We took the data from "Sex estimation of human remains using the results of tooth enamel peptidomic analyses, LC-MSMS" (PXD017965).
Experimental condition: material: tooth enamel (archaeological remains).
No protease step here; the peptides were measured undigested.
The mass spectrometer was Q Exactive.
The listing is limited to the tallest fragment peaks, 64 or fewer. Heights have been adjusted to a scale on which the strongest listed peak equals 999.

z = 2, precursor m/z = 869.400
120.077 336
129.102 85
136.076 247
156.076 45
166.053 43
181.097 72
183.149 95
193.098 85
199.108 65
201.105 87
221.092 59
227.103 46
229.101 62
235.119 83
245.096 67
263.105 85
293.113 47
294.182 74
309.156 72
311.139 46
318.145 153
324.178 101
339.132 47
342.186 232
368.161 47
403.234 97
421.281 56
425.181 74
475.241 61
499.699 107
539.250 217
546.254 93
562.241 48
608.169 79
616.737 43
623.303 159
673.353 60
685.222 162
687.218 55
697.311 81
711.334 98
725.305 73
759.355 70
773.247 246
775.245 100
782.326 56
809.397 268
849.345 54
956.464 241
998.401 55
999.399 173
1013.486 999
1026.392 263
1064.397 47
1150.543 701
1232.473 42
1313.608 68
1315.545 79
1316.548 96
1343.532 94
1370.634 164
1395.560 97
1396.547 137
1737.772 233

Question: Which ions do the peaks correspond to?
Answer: 539.250 is y4, 809.397 is y7 +GGR, 956.464 is y8 +F, 1013.486 is y9 +G, 1150.543 is y10 +H, 1313.608 is y11 +Y, 1370.634 is y12 +G, 759.355 is y13++ +F, 221.092 is b2 +GY, 368.161 is b3 +F, 425.181 is b4 +G, 725.305 is b6 +YH, 782.326 is b7 +G, 193.098 is a2, 697.311 is a6, 1737.772 is prec, 311.139 is int. YF, 136.076 is Imm-Y

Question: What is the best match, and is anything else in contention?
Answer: GYFGYHGFGGRPPYY
Assignment confidence: fairly confident

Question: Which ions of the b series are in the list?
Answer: b2, b3, b4, b6 and b7.